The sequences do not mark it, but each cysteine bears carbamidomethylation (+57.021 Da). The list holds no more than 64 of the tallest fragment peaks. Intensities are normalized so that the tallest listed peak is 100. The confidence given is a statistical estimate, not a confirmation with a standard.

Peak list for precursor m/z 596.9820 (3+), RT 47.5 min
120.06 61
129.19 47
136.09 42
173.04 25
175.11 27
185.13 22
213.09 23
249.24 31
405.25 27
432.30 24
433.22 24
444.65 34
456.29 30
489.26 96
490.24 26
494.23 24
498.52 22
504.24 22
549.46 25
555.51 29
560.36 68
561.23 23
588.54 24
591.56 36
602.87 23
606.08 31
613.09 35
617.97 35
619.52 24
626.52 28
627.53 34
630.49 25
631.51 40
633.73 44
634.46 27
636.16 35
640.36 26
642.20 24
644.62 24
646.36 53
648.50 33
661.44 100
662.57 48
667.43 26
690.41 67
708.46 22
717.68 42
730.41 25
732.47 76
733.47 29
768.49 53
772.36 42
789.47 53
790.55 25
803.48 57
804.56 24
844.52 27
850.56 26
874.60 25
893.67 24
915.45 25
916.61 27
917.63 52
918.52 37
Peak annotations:
- y1 +R, 175.11
- y4 +GAE, 432.30
- y5 +G, 489.26
- y6 +A, 560.36
- y7 +T, 661.44
- y8 +A, 732.47
- y9 +A, 803.48
- y10 +A, 874.60
- y14++, 617.97
- y17++ +AGA, 717.68
- b7, 555.51
- b8 +A, 626.52
- b10 +AA, 768.49
- b11 +F, 915.45
- Imm-F, 120.06
- y5 isotope, 490.24
- y6 isotope, 561.23
- y7 isotope, 662.57
- y8 isotope, 733.47
- y9 isotope, 804.56
Top hit: LKGGAGAAAAFAAATAGGAER (near certain)
Modifications: none
Precursor error: -2.1 ppm
Bonds covered: 12 of 20
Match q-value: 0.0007
Source protein: Myosin J (TGME49_257470, A0A125YHI7)
Position in protein: 951-971
Organism: Toxoplasma gondii
Residues whose order the peaks leave open: L1-G4, A5-A7, G18-E20

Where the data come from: The specimen is from Toxoplasma gondii. Protein digestion was performed with trypsin. Instrument used: Orbitrap Eclipse. Fragment masses are of low resolution, good to about 0.5 m/z.